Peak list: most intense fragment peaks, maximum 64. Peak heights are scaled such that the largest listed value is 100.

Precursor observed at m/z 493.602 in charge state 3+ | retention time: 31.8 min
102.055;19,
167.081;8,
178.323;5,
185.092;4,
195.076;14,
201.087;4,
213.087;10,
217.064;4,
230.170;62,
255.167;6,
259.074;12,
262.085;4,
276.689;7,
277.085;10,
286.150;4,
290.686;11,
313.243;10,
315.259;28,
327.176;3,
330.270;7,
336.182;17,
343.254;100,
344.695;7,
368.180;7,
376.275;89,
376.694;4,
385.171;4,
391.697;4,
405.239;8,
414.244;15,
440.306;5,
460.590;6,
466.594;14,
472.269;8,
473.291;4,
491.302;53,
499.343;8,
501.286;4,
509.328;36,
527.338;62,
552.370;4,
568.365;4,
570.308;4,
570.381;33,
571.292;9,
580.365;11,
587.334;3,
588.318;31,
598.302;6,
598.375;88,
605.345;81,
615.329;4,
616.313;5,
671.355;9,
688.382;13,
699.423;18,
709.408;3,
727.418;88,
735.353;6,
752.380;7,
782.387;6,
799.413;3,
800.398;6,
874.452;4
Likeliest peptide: (+229.16)-IPSAEM(+15.99)NDK(+229.16)
Estimated confidence: confident
Next best: none
Modified residues: a TMT 6/10/11-plex tag on the N-terminus, oxidation on M6 and a TMT 6/10/11-plex tag on K9 | Explained intensity: 82% | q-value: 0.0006 | From protein: Titin (Ttn, A2ASS6) | Observed mass: 1477.784 Da
Peak assignments:
mz,ion
376.275,y1
491.302,y2
605.345,y3
752.380,y4
376.694,y4 2+
343.254,b1
440.306,b2
527.338,b3
598.375,b4
727.418,b5
874.452,b6
473.291,y2-H2O
587.334,y3-H2O
588.318,y3-NH3
688.382,y4-CH4SO
735.353,y4-NH3
344.695,y4-CH4SO 2+
368.180,y4-NH3 2+
509.328,b3-H2O
580.365,b4-H2O
709.408,b5-H2O
315.259,a1
499.343,a3
570.381,a4
699.423,a5
472.269,precursor-CH4SO 3+
167.081,internal PS-H2O
185.092,internal PS
201.087,internal AE
259.074,internal EM(+15.99)-H2O
262.085,internal M(+15.99)N
277.085,internal EM(+15.99)
385.171,internal PSAE
102.055,E immonium
230.170,intact tag

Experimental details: Sample organism: Mus musculus. The enzyme used for digestion was trypsin. Recorded on Orbitrap Fusion Lumos.